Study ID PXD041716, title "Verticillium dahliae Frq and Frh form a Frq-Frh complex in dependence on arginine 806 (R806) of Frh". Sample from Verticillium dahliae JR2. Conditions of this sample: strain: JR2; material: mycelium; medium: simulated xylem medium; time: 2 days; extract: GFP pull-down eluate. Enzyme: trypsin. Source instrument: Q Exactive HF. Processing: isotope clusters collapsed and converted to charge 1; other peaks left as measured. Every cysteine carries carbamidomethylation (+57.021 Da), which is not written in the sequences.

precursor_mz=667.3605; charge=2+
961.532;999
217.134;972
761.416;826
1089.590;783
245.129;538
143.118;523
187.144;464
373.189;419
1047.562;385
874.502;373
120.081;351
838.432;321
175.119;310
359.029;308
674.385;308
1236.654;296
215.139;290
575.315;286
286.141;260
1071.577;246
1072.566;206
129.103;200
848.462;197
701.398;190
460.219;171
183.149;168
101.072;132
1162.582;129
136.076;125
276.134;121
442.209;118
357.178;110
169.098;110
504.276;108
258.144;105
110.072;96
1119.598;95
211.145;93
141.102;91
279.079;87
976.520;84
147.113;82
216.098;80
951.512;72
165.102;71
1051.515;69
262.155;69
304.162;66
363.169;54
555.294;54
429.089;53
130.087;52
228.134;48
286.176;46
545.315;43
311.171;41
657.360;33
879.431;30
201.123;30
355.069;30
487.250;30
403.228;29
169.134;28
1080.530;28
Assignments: [(175.119, "y1"), (304.162, "y2"), (504.276, "y4"), (575.315, "y5"), (674.385, "y6"), (761.416, "y7"), (874.502, "y8"), (961.532, "y9"), (1089.590, "y10"), (1236.654, "y11"), (245.129, "b2"), (373.189, "b3"), (460.219, "b4"), (487.250, "y4-NH3"), (657.360, "y6-NH3"), (1071.577, "y10-H2O"), (1072.566, "y10-NH3"), (442.209, "b4-H2O"), (555.294, "b5-H2O"), (217.134, "a2"), (201.123, "internal SL"), (216.098, "internal QS"), (258.144, "internal SVA"), (276.134, "internal FQ"), (363.169, "internal FQS"), (101.072, "immonium Q"), (120.081, "immonium F")]
Ranked matches:
1. PFQSLSVASIER - almost certain, 99%
Modifications: none | Elemental formula: C59H96N16O19 | Theoretical neutral mass: 1332.7038 Da | Precursor error: +2.0 ppm | Cleavages seen: 10 of 11 | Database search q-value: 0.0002 | Termini: one end was not made by the enzyme | Order not shown by the fragments: S9-I10